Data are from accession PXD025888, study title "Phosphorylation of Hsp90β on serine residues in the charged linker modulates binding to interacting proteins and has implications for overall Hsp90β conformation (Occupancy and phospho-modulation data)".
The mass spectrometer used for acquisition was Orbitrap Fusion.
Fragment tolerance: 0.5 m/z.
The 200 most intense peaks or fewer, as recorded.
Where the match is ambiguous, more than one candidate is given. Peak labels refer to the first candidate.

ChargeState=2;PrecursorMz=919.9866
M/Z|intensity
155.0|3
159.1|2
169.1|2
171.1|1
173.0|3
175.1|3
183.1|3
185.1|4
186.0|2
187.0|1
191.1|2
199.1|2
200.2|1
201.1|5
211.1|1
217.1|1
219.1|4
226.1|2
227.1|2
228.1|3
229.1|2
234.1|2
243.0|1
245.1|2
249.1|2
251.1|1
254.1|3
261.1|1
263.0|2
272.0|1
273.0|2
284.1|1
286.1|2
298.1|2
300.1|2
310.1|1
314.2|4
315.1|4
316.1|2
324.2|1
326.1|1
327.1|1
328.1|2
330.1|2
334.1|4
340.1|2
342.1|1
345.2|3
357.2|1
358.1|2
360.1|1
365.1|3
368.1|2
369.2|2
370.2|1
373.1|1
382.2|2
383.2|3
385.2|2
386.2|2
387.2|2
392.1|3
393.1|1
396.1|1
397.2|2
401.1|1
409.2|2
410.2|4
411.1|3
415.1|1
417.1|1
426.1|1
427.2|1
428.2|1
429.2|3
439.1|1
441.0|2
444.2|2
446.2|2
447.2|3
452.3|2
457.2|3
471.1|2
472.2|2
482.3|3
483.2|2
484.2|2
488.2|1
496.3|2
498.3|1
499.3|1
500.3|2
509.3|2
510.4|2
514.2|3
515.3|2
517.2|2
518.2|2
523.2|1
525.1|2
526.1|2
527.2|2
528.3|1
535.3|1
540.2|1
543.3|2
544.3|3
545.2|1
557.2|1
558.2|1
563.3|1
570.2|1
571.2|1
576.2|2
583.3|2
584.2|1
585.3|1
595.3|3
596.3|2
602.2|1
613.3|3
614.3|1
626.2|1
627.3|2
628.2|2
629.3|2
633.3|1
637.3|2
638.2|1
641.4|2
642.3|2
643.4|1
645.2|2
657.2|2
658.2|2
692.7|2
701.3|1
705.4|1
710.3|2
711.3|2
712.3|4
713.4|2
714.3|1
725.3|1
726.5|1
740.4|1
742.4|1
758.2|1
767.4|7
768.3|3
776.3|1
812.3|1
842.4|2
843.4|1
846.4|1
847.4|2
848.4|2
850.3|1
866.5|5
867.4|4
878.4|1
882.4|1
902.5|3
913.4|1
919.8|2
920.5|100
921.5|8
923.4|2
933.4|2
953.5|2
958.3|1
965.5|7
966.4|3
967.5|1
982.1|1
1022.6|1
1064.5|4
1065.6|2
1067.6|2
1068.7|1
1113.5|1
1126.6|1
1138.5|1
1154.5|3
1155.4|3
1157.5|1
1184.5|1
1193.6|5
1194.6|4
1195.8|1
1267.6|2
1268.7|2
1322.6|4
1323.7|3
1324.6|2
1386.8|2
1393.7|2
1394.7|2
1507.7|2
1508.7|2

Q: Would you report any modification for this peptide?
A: Yes, it is modified: a heavy SILAC label on K17.

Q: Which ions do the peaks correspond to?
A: y1 = 155.0; a2 = 191.1; b2 = 219.1; y2 = 254.1; y3 = 383.2; b4-17 = 429.2; b4 = 446.2; y4 = 482.3; b5-17 = 500.3; b5 = 517.2; y5 = 595.3; b6-18 = 628.2; b6-17 = 629.3; y6 = 710.3; b7-17 = 758.2; y7 = 767.4; y7 13C = 768.3; y8 = 866.5; y8 13C = 867.4; y9 = 965.5; y9 13C = 966.4; y10 = 1064.5; y10 13C = 1065.6; y11 = 1193.6; y11 13C = 1194.6; y12 = 1322.6; y12 13C = 1323.7; y13 = 1393.7; y13 13C = 1394.7; y14 = 1507.7; y14 13C = 1508.7

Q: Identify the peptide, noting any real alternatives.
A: MSINAEEVVVGDLVEVK(+8.01) (0.99)